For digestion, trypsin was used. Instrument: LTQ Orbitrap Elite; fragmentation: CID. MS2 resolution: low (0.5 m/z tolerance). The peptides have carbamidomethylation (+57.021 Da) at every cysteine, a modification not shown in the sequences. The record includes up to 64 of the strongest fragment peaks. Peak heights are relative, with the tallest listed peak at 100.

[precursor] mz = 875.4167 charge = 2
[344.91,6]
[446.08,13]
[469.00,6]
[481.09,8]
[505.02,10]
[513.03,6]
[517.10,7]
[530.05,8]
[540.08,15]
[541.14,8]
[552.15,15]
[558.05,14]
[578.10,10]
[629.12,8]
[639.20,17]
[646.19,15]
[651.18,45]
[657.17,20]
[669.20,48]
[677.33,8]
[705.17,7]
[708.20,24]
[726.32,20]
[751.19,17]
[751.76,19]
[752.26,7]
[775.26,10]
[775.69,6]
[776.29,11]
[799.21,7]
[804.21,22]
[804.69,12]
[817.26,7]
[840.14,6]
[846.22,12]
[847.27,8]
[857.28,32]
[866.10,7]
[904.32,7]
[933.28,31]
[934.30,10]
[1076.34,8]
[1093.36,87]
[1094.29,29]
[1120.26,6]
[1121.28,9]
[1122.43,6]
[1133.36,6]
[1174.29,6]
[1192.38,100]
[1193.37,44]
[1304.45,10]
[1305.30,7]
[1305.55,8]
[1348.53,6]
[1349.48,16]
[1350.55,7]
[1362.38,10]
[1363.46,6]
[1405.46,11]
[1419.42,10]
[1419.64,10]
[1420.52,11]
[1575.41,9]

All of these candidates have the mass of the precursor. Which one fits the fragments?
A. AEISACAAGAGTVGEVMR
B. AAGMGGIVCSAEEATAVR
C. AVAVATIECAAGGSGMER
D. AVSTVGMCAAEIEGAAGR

The answer is B. Matched b and y fragment ions: 4 for A, 22 for B, 4 for C and 3 for D.

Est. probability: 99%
Annotated peaks:
344.91	y(3)+
446.08	y(4)+
517.10	y(5)+
646.19	y(6)+
775.26	y(7)+
846.22	y(8)+
933.28	y(9)+
1093.36	y(10)+
1192.38	y(11)+
1362.38	y(13)+
1419.42	y(14)+
775.69	y(15)++
804.21	y(16)++
558.05	b(7)+
657.17	b(8)+
817.26	b(9)+
904.32	b(10)+
1304.45	b(14)+
1405.46	b(15)+
1575.41	b(17)+
1174.29	y(11)-H2O+
540.08	b(7)-H2O+
639.20	b(8)-H2O+
799.21	b(9)-H2O+
530.05	a(7)+
629.12	y(6)-NH3+ or a(8)+
1076.34	y(10)-NH3+ or a(12)+
847.27	y(8)+ iso1
934.30	y(9)+ iso1
1094.29	y(10)+ iso1
1193.37	y(11)+ iso1
1305.30	b(14)+ iso1
1363.46	y(13)+ iso1